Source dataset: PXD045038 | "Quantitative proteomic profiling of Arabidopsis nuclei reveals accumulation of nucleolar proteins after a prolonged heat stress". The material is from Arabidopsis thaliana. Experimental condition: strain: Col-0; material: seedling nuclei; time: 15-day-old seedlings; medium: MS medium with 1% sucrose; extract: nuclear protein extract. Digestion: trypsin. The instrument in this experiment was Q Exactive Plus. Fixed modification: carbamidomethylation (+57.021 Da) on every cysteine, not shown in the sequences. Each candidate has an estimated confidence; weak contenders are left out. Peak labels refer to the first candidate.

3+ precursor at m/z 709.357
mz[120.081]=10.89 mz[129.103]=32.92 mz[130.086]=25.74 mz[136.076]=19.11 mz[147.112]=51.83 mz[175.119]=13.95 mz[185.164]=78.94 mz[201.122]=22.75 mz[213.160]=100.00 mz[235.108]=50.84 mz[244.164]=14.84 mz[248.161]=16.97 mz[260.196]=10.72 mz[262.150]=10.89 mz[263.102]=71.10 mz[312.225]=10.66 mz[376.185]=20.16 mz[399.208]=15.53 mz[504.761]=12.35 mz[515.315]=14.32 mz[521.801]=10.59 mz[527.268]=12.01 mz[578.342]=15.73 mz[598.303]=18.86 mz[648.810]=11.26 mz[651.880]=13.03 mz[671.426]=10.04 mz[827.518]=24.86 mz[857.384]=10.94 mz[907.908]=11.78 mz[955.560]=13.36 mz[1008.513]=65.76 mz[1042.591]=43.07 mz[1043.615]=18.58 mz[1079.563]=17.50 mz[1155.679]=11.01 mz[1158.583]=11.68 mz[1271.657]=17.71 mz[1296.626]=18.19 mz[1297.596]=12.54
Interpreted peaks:
175.12,y1 +R
262.15,y2 +S
399.21,y3 +H
527.27,y4 +Q
598.30,y5 +A
1008.51,y9
504.76,y9^2
1079.56,y10 +A
1296.63,y12 +GC
648.81,y12^2
857.38,y17^2
907.91,y18^2 +T
213.16,b2 +VL
312.23,b3 +V
185.16,a2
201.12,internal-VT
Ranking: {"VLVTGTGAMGCAPAELAQHSR": "confident"}
Intensity explained: 44%
Residues whose order the peaks leave open: V1-L2, G5-M9, G10-C11, P13-L16